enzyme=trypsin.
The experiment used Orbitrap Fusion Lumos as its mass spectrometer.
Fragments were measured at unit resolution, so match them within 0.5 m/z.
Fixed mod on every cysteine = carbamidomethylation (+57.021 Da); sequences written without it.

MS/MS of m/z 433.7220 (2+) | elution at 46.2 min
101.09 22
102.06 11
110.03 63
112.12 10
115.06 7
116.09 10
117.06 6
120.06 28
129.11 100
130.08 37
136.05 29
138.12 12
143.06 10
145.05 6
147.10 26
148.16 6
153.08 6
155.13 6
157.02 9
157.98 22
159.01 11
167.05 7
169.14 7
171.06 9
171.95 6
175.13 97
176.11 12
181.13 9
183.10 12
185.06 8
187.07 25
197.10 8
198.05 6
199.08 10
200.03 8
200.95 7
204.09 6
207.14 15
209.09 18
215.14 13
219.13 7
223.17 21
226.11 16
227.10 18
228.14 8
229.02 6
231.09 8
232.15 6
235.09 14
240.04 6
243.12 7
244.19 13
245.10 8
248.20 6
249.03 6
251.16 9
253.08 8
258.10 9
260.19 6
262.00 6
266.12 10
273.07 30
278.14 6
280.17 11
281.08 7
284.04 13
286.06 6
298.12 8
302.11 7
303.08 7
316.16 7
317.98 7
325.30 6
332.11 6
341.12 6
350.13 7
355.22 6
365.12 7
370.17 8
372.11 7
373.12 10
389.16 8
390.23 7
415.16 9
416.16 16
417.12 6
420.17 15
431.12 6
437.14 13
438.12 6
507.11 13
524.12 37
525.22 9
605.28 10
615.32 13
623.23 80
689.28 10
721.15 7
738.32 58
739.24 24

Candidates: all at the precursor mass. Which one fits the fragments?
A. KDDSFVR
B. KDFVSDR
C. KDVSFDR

KDVSFDR, listed as C.

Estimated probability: 99%
Fragment matches:
175.13 → y1 +R
437.14 → y3 +FD
524.12 → y4 +S
623.23 → y5 +V
738.32 → y6 +D
244.19 → b2 +KD
157.02 → y1-H2O
157.98 → y1-NH3
273.07 → y2-NH3
420.17 → y3-NH3
507.11 → y4-NH3
605.28 → y5-H2O
226.11 → b2-H2O
227.10 → b2-NH3
101.09 → a1
120.06 → immonium F
525.22 → y4 iso1
739.24 → y6 iso1